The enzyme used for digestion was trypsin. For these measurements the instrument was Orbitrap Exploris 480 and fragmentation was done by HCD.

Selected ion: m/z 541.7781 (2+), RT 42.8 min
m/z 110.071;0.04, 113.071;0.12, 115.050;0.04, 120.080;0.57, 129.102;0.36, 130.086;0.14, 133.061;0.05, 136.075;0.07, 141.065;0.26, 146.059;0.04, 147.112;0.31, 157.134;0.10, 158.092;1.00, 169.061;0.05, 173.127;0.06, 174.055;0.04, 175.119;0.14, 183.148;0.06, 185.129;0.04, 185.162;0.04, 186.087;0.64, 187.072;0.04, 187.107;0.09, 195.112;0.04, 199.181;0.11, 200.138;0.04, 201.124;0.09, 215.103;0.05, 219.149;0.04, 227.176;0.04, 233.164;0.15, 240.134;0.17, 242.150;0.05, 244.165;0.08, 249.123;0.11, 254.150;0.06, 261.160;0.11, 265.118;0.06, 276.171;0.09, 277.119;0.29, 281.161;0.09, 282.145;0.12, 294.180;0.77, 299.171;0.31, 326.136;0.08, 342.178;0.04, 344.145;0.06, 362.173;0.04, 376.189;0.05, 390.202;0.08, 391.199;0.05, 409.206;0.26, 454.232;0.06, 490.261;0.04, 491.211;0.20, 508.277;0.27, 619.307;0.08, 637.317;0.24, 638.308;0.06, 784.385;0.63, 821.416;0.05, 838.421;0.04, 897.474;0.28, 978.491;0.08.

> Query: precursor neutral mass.
Take the m/z, subtract 1.00728, multiply what remains by 2, and you get 1081.542 Da.

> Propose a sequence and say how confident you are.
NALFEVDFK
Reliability: 0.99
Could also be: none

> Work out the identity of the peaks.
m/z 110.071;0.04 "n/a", 113.071;0.12 "n/a", 115.050;0.04 "n/a", 120.080;0.57 "imm. F", 129.102;0.36 "y1-H2O", 130.086;0.14 "y1-NH3", 133.061;0.05 "n/a", 136.075;0.07 "n/a", 141.065;0.26 "n/a", 146.059;0.04 "n/a", 147.112;0.31 "y1", 157.134;0.10 "AL-CO internal", 158.092;1.00 "a2", 169.061;0.05 "b2-NH3", 173.127;0.06 "n/a", 174.055;0.04 "n/a", 175.119;0.14 "n/a", 183.148;0.06 "n/a", 185.129;0.04 "AL internal", 185.162;0.04 "n/a", 186.087;0.64 "b2", 187.072;0.04 "n/a", 187.107;0.09 "VD-CO internal", 195.112;0.04 "n/a", 199.181;0.11 "n/a", 200.138;0.04 "n/a", 201.124;0.09 "n/a", 215.103;0.05 "VD internal", 219.149;0.04 "n/a", 227.176;0.04 "n/a", 233.164;0.15 "LF-CO internal", 240.134;0.17 "n/a", 242.150;0.05 "n/a", 244.165;0.08 "n/a", 249.123;0.11 "FE-CO internal", 254.150;0.06 "n/a", 261.160;0.11 "LF internal", 265.118;0.06 "n/a", 276.171;0.09 "y2-H2O", 277.119;0.29 "FE internal", 281.161;0.09 "b3-H2O", 282.145;0.12 "b3-NH3", 294.180;0.77 "y2", 299.171;0.31 "b3", 326.136;0.08 "EVD-H2O internal", 342.178;0.04 "n/a", 344.145;0.06 "EVD internal", 362.173;0.04 "VDF internal", 376.189;0.05 "n/a", 390.202;0.08 "LFE internal", 391.199;0.05 "y3-H2O", 409.206;0.26 "y3", 454.232;0.06 "n/a", 490.261;0.04 "y4-H2O", 491.211;0.20 "FEVD internal", 508.277;0.27 "y4", 619.307;0.08 "y5-H2O", 637.317;0.24 "y5", 638.308;0.06 "n/a", 784.385;0.63 "y6", 821.416;0.05 "n/a", 838.421;0.04 "n/a", 897.474;0.28 "y7", 978.491;0.08 "n/a".

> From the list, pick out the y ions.
y1, y2, y3, y4, y5, y6 and y7.